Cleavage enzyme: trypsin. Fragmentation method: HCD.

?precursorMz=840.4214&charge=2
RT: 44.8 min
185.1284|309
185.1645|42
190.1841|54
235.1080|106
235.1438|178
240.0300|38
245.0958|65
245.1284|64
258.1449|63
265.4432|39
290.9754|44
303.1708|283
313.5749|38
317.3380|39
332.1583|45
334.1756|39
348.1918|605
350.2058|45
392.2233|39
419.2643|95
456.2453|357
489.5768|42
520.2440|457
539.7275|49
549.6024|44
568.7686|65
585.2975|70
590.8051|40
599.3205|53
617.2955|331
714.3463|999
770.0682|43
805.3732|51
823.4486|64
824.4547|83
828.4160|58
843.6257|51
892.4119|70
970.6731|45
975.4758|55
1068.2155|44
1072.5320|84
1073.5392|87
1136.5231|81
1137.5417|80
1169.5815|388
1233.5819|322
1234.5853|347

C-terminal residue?
Lysine, K.

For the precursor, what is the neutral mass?
1678.828 Da = 2 × (m/z − 1.00728).

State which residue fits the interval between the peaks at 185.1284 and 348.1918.
With a residue mass of 163.0633, tyrosine (Y) matches the gap of 163.0634.

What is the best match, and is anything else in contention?
IAYVPPFSGLDPM(+15.99)EK [near certain]

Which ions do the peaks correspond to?
348.1918 → b3
520.2440 → y4
1169.5815 → y11-CH4SO
456.2453 → y4-CH4SO
1234.5853 → y11 iso1
617.2955 → y11²⁺
1233.5819 → y11
185.1284 → b2
1073.5392 → y10-CH4SO iso1
1072.5320 → y10-CH4SO
1136.5231 → y10
892.4119 → y8
585.2975 → y11-CH4SO²⁺
568.7686 → y10²⁺
258.1449 → y2-H2O
975.4758 → y9-CH4SO
599.3205 → int. PPFSGL
805.3732 → y7
332.1583 → int. PFS
334.1756 → int. AYV

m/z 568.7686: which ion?
The signal at m/z 568.7686 corresponds to y10²⁺, namely the last 10 residues (PFSGLDPMEK), charge 2+.

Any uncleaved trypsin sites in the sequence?
No, none.

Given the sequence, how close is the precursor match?
With a calculated m/z of 840.4211, the error comes to +0.4 ppm.

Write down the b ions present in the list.
b2 and b3.